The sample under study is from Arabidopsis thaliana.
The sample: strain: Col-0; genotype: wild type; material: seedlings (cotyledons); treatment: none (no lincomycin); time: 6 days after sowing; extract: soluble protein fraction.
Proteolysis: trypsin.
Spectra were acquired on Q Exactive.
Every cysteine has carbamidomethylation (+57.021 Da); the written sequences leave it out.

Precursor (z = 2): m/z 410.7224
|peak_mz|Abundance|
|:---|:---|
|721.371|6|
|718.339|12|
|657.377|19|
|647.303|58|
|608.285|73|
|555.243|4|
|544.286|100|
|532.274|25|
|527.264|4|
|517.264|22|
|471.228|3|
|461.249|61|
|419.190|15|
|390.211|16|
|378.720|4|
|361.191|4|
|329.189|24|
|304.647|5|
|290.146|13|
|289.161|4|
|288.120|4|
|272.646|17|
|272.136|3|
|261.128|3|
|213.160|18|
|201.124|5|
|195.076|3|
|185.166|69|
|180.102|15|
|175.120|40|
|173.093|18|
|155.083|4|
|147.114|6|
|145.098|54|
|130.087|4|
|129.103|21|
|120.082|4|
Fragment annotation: {"y1 +R": 175.120, "y2 +N": 289.161, "y3 +T": 390.211, "y4 +A": 461.249, "y5 +M(ox)": 608.285, "y5(2+)": 304.647, "y6 +L": 721.371, "y6(2+)": 361.191, "b2 +VL": 213.160, "b5 +M(ox)AT": 532.274, "y2-NH3": 272.136, "y5-CH4SO": 544.286, "y5-CH4SO(2+)": 272.646, "y6-CH4SO(2+)": 329.189, "a2": 185.166, "internal AT-CO": 145.098, "internal AT-H2O": 155.083, "internal AT": 173.093, "internal LM(ox)": 261.128}
Leading candidate: VLM(ox)ATNR
P(correct): 50%
Could also be: VIM(ox)ATNR [50%]
Precursor neutral mass: 819.430 Da